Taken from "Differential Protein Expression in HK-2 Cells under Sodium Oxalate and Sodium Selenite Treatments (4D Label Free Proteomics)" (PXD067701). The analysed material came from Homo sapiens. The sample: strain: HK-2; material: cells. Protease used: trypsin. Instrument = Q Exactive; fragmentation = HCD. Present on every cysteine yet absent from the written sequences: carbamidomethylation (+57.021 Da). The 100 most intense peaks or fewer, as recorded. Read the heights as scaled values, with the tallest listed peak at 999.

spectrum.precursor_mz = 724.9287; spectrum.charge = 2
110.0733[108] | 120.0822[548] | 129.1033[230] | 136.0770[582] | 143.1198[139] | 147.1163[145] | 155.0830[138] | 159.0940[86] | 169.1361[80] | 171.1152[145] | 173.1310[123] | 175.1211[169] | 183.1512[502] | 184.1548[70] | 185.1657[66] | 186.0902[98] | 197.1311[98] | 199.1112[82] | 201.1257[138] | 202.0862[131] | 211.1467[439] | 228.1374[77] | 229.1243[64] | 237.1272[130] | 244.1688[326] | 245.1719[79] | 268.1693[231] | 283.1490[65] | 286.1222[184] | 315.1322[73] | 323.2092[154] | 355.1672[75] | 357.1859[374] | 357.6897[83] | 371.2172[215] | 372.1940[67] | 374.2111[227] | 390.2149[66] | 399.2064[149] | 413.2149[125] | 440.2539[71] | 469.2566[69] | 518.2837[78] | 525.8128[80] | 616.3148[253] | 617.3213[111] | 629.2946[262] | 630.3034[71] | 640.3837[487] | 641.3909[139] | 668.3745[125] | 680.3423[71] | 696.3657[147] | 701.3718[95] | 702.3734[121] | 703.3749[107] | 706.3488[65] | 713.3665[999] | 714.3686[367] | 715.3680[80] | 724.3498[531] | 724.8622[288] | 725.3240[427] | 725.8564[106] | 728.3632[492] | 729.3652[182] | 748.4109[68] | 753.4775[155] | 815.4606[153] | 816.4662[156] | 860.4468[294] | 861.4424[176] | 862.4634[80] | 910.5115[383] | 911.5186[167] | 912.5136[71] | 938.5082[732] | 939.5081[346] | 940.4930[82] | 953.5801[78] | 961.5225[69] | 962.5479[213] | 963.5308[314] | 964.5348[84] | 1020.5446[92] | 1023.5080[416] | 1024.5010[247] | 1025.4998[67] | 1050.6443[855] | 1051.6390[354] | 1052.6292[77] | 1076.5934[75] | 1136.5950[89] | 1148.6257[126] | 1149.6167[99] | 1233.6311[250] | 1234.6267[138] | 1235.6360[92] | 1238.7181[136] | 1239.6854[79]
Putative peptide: IPGMPTVIPPGLTR - 99%
Molecular formula: C66H113N17O17S
Bond coverage: 8 of 13
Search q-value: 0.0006
From protein: Splicing factor 1 (SF1, Q15637)
Protein positions: 33-46
Organism: Homo sapiens
Observed mass: 1447.843 Da
Ions assigned: 175.1211 y1, 640.3837 y6, 753.4775 y7, 953.5801 y9, 1050.6443 y10, 525.8128 y10++, 1238.7181 y12, 668.3745 y13++, 211.1467 b2, 268.1693 b3, 399.2064 b4, 696.3657 b7, 183.1512 a2, 286.1222 internal PGM, 184.1548 a2 isotope, 641.3909 y6 isotope, 1051.6390 y10 isotope